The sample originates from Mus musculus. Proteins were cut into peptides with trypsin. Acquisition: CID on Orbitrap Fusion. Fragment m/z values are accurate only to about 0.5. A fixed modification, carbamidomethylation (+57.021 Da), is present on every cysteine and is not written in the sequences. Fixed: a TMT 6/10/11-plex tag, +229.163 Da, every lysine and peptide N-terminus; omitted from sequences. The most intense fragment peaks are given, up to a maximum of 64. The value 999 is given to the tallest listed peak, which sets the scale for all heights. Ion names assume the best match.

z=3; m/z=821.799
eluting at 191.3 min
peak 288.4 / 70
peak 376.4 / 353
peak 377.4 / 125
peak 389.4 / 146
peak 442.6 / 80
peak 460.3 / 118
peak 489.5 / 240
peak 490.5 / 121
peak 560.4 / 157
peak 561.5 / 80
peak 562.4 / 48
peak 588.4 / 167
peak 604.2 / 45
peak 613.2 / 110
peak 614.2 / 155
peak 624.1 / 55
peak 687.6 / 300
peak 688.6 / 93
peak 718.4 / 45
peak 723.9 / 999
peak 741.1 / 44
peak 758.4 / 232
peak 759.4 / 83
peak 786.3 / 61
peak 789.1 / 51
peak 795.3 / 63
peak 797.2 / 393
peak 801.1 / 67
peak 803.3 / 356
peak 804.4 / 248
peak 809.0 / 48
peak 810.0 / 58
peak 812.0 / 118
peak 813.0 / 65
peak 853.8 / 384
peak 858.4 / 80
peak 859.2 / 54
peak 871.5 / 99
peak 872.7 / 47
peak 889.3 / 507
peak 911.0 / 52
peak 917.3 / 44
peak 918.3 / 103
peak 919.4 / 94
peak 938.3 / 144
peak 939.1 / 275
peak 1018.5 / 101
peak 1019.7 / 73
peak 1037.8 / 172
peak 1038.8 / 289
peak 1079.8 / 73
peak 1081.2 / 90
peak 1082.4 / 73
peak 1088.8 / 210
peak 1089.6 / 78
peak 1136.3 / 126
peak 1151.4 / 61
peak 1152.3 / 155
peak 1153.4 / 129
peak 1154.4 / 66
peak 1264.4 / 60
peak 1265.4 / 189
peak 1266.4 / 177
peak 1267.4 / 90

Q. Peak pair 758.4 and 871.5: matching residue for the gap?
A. The two peaks differ by 113.1; this matches leucine or isoleucine (L/I), residue mass 113.1.

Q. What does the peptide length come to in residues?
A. 20 residues in total.

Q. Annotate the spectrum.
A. [(288.4, "y2"), (389.4, "y3"), (460.3, "y4"), (588.4, "y5"), (687.6, "y6"), (758.4, "y7"), (871.5, "y8"), (1018.5, "y9"), (803.3, "y14^2"), (442.6, "b2"), (723.9, "b11^2"), (797.2, "b12^2"), (853.8, "b13^2"), (889.3, "b14^2"), (1088.8, "b18^2"), (1079.8, "b18-H2O^2"), (1136.3, "b19-H2O^2"), (688.6, "y6 isotope"), (759.4, "y7 isotope"), (872.7, "y8 isotope"), (1019.7, "y9 isotope")]

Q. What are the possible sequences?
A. LVSITDPYQQAFLAVQATLR (very high, 99%)

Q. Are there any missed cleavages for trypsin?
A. None.

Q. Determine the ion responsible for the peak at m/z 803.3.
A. m/z 803.3 is due to y14^2, that is, the last 14 residues (PYQQAFLAVQATLR), charge 2+.